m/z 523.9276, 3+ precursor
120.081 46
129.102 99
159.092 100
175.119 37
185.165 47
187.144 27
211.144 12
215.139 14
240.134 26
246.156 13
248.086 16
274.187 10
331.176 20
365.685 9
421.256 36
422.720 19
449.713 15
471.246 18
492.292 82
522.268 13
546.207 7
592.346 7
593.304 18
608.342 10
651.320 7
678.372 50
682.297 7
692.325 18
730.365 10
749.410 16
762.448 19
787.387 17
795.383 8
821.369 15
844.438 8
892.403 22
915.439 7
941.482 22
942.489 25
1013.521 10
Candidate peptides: {"KFATEDEAWAFVR": "99%"}
Mods: none
Chemical formula: C73H104N18O21
Matched intensity: 47%
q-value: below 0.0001
Organism: Homo sapiens
Observed mass: 1568.761 Da
Residues whose order the peaks leave open: K1-D6
Labelled peaks: 175.119 is y1, 274.187 is y2, 421.256 is y3, 492.292 is y4, 678.372 is y5, 749.410 is y6, 692.325 is b6, 821.369 is b7, 892.403 is b8, 331.176 is y5-17^2+, 120.081 is F immonium, 159.092 is W immonium

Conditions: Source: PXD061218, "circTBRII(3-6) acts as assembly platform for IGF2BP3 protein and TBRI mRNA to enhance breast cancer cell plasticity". The material is from Homo sapiens. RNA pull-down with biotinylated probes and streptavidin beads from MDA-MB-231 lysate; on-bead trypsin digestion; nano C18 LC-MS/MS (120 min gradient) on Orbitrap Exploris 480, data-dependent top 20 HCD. Digestion of the proteins employed trypsin. These are HCD spectra acquired on Orbitrap Exploris 480.